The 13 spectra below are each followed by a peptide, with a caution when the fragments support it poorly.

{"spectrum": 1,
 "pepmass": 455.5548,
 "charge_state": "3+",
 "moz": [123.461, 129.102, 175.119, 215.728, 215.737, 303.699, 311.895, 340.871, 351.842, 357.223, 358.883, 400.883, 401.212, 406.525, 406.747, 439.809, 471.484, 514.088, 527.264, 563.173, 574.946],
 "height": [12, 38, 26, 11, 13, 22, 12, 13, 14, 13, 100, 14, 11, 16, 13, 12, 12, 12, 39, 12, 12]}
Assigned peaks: none made
Match: unassigned
Precursor neutral mass: 1363.643 Da

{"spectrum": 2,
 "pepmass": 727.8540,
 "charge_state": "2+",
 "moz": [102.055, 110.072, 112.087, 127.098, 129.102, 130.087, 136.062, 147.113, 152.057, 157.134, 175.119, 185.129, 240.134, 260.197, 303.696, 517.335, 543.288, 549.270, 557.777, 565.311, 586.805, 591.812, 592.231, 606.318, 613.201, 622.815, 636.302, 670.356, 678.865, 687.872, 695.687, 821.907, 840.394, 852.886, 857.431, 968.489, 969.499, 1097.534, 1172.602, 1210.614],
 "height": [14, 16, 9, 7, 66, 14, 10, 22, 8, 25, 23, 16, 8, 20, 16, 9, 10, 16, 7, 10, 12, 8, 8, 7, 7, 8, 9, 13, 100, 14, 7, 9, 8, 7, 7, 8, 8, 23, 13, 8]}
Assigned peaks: none made
Match: unassigned
Precursor neutral mass: 1453.693 Da

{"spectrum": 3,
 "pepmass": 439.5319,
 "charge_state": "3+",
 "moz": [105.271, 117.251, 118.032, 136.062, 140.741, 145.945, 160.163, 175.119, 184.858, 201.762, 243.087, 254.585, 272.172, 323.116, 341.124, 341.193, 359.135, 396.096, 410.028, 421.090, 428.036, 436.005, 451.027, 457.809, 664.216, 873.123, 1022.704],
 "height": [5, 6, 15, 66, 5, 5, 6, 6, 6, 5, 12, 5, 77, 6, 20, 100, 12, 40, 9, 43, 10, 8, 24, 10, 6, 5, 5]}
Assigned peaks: none made
Match: none found
Precursor neutral mass: 1315.574 Da

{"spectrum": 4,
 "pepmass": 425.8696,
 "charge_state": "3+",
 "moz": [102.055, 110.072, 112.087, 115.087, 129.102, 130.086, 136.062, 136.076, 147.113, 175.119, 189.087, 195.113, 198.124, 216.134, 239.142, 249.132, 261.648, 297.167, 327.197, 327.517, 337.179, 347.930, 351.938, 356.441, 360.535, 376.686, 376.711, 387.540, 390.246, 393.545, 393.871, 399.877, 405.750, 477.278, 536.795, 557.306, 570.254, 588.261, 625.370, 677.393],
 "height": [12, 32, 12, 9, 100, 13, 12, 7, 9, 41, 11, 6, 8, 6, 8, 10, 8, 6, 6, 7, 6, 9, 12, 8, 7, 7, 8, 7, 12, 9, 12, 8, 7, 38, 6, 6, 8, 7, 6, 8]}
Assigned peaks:
y1 +R	175.119
y3 +SK	390.246
y4 +S	477.278
y4^2+	239.142
y6 +SI	677.393
b6-98	588.261
Imm-E	102.055
Imm-R-17	112.087
Match: S(+79.97)ESKSSISSKR (confidence 0.45) or SES(+79.97)KSSISSKR (confidence 0.30) or SESKS(+79.97)SISSKR (confidence 0.20)
Protein match: Junctophilin-1 (JPH1, Q9HDC5) | Precursor neutral mass: 1274.587 Da

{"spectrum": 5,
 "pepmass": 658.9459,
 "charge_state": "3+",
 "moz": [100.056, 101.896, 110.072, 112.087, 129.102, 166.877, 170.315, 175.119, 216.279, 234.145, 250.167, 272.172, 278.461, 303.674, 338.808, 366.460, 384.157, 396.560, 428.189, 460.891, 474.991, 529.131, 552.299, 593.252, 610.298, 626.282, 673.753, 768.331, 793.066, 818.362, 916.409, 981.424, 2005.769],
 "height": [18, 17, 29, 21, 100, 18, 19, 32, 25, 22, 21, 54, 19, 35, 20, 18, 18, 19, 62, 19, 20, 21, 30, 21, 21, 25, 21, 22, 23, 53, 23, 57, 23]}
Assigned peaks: none made
Match: no peptide assigned
Precursor neutral mass: 1973.816 Da

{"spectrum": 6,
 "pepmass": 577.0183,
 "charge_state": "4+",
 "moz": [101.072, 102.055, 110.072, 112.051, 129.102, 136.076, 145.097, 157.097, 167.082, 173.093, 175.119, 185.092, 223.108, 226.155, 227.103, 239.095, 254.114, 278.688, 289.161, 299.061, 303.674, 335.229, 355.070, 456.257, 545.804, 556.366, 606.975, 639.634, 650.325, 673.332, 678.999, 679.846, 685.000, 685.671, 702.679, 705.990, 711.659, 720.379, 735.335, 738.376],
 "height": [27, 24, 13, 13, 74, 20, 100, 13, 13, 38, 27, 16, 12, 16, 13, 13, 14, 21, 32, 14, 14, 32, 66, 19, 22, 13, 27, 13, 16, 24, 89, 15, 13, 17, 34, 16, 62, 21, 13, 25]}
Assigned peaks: none made
Match: unknown
Precursor neutral mass: 2304.044 Da

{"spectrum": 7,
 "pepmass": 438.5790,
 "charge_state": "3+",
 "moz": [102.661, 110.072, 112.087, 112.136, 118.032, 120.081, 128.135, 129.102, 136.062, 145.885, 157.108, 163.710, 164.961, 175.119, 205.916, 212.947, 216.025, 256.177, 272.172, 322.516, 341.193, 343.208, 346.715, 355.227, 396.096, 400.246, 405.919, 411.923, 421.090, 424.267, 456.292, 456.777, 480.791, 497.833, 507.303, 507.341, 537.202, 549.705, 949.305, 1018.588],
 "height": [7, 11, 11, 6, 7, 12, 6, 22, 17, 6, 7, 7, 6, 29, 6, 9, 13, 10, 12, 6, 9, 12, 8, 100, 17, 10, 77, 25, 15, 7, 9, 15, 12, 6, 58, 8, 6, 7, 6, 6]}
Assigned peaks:
y1 +R	175.119
y3 +PA	343.208
y4 +L	456.292
y6^2+ +PR	355.227
b2 +RV	256.177
b4 +PA	424.267
y1-18	157.108
y6-17^2+	346.715
y9-98^2+	480.791
b2-17^2+	120.081
b5-98	507.303
parent-98^3+	405.919
Imm-R-17	112.087
Match: RVPAT(+79.97)PRLPAR (confidence 0.99)
Protein match: Translocating chain-associated membrane protein 2 (TRAM2, Q15035) | Precursor neutral mass: 1312.715 Da

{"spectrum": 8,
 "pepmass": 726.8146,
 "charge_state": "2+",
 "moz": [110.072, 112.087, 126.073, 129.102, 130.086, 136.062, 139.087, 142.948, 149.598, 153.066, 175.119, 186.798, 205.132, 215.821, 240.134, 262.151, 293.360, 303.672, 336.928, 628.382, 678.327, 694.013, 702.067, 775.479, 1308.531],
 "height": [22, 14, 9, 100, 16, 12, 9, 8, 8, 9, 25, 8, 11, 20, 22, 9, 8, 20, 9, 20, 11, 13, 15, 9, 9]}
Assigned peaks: none made
Match: not identified
Precursor neutral mass: 1451.615 Da

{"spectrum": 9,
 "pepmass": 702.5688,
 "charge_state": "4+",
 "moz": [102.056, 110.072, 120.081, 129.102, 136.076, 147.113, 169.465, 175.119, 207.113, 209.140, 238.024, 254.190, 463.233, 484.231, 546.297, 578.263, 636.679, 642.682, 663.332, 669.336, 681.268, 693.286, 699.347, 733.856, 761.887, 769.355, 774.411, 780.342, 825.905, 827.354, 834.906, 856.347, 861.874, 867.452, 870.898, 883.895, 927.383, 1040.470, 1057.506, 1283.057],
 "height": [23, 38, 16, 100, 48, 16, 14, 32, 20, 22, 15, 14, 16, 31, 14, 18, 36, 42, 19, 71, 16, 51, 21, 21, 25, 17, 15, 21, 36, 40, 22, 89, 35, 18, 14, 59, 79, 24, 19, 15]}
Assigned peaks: none made
Match: unknown
Precursor neutral mass: 2806.246 Da

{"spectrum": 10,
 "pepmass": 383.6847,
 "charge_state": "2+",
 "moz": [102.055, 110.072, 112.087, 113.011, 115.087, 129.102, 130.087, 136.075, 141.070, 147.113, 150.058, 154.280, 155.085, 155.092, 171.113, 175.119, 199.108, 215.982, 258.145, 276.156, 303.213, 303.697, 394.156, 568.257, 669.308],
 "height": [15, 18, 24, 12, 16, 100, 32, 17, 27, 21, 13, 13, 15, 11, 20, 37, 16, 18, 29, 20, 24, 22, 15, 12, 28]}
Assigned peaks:
y1 +K	147.113
y2 +R	303.213
y6	669.308
b2 +PG	155.085
y1-18	129.102
y1-17	130.087
Imm-R-17	112.087
Match: PGAT(+79.97)GRK (confidence 0.99)
Protein match: Laminin subunit alpha-2 (LAMA2, P24043) | Precursor neutral mass: 765.355 Da

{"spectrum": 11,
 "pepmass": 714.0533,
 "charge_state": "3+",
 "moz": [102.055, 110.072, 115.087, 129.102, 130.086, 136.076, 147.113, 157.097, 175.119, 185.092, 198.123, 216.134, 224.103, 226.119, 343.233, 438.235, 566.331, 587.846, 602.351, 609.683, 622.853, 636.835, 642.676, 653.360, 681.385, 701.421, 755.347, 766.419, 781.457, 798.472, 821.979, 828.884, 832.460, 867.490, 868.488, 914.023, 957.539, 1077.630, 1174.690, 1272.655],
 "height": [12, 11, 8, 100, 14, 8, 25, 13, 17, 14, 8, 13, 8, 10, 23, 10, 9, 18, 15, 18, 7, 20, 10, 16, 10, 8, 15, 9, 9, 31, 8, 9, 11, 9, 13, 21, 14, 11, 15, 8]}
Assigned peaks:
y1 +K	147.113
y3 +PV	343.233
y6 +GTT	602.351
y7 +V	701.421
y8 +P	798.472
y12	1272.655
y12^2+	636.835
b2 +KS	216.134
b3^2+ +P	157.097
b7	653.360
b8 +K	781.457
b9 +S	868.488
y1-18	129.102
y1-17	130.086
y9-98	867.490
y11-98	1077.630
y12-98	1174.690
y12-98^2+	587.846
y17-98^2+	821.979
y19-98^2+	914.023
y20-98^2+	957.539
b2-18	198.123
b13-98^2+	622.853
internal SP	185.092
internal PSGPV	438.235
internal PSGPVK	566.331
Match: KSPSGPVKSPPLS(+79.97)PVGTTPVK (confidence 0.99)
Protein match: Ashwin (C2orf49, Q9BVC5) | Precursor neutral mass: 2139.138 Da

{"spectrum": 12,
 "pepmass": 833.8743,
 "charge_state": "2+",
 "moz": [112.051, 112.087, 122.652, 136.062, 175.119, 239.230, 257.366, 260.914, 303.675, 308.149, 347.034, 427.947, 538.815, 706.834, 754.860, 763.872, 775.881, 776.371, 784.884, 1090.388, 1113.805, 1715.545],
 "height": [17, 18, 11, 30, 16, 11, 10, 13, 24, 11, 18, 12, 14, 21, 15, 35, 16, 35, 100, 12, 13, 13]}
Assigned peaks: none made
Match: no peptide assigned
Precursor neutral mass: 1665.734 Da

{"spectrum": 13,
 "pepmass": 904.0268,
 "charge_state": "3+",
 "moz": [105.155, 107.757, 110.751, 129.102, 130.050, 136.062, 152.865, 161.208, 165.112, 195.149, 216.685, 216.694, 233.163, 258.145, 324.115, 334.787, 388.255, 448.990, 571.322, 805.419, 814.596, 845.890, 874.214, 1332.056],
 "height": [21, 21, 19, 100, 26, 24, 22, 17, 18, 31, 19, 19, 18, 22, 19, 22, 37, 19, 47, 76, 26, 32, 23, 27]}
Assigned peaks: none made
Match: not identified
Precursor neutral mass: 2709.059 Da

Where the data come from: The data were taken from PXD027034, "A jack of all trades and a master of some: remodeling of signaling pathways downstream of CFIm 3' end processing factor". The sample was sourced from Homo sapiens. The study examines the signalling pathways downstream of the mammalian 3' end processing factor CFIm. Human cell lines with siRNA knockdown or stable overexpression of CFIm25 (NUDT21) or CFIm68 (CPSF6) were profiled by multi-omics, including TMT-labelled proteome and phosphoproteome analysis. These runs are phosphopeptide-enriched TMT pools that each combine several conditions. Instrument used: Q Exactive HF.